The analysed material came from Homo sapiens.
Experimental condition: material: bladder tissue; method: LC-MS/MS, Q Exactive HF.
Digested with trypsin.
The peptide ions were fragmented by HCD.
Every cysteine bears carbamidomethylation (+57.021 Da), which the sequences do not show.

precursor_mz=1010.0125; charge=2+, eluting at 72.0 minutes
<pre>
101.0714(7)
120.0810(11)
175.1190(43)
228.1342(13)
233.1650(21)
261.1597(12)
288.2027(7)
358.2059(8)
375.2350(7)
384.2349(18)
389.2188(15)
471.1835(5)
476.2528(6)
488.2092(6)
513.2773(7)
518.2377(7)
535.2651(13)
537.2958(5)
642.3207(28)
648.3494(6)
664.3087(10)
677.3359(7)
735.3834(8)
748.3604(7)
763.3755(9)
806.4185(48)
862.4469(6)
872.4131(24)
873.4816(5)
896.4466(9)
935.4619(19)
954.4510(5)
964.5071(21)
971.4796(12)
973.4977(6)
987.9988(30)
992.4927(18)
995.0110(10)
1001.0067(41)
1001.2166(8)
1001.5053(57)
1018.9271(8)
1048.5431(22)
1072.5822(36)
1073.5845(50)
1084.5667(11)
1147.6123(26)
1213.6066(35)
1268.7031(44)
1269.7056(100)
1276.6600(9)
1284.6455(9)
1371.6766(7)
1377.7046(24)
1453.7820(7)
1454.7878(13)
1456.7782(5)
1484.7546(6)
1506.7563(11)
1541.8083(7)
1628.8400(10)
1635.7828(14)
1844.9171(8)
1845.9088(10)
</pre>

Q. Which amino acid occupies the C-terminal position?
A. Arginine, i.e. R.

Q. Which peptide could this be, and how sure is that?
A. {"VQREETEVLEASLCSLR": "almost certain"}

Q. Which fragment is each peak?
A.
ion	m/z
Q immonium	101.0714
y(1)	175.1190
b(2)	228.1342
y(2)	288.2027
y(3)-NH3	358.2059
y(3)	375.2350
b(3)	384.2349
b(4)	513.2773
y(4)-NH3	518.2377
y(4)	535.2651
b(5)	642.3207
y(5)	648.3494
b(12)-H2O²⁺	677.3359
y(6)	735.3834
y(7)	806.4185
b(7)	872.4131
y(15)²⁺	896.4466
y(8)	935.4619
b(8)-NH3	954.4510
b(8)	971.4796
precursor-H2O²⁺	1001.0067
precursor-NH3²⁺	1001.5053
y(9)	1048.5431
b(9)	1084.5667
y(10)	1147.6123
b(10)	1213.6066
y(11)	1276.6600
b(11)	1284.6455
b(12)	1371.6766
y(12)	1377.7046
b(13)	1484.7546
y(13)	1506.7563
y(14)	1635.7828
b(16)	1844.9171
b(16) iso1	1845.9088
Probably co-isolated: FIQSSGQPVPLVVESCIR (2+), giving b(2) 261.1597, b(3) 389.2188, b(4) 476.2528, y(5) 664.3087, b(7) 748.3604, y(6) 763.3755, y(7) 862.4469, y(9) 1072.5822, y(11) 1268.7031, y(13) 1453.7820